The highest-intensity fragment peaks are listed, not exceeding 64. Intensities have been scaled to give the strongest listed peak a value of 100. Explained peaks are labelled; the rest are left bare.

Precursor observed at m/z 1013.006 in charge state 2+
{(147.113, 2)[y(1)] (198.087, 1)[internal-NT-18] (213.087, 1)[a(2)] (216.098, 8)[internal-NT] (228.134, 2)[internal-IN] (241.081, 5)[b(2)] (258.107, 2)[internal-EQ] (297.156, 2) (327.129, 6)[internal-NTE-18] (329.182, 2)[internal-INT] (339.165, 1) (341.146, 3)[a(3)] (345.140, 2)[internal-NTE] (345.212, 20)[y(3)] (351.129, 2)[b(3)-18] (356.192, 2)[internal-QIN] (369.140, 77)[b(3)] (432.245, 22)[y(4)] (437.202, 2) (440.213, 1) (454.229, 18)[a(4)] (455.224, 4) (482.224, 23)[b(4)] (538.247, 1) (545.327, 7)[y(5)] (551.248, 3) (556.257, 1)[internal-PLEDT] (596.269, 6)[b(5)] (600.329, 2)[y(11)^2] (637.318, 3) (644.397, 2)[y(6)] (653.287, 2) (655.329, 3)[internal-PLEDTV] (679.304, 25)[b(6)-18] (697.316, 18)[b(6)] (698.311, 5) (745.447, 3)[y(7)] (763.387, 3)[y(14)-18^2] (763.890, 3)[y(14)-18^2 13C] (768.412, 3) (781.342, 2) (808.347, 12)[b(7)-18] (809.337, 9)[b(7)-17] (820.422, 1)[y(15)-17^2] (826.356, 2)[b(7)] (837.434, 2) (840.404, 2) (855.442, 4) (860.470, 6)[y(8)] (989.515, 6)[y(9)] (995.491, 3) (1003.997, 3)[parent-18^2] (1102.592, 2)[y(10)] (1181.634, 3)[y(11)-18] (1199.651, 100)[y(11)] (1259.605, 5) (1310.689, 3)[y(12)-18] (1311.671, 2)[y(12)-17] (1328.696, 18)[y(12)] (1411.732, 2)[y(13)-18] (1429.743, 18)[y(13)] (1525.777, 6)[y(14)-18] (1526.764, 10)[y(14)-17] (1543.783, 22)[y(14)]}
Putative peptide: [Gln->pyro-Glu]-QEQINTEPLEDTVLSPTK (99%)
PTMs: cyclisation to pyroglutamate on the N-terminus
Formula: C87H141N21O34
Monoisotopic mass: 2023.9950 Da
Matched intensity: 92%
Protein match: DNA-directed RNA polymerase I subunit RPA34 (POLR1G, O15446)
Protein's organism: Homo sapiens
Measured neutral mass: 2023.997 Da
Residues whose order the peaks leave open: Q1-E2, P16-T17

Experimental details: The biological material was derived from Homo sapiens. Protease: trypsin. Fragmentation used: HCD.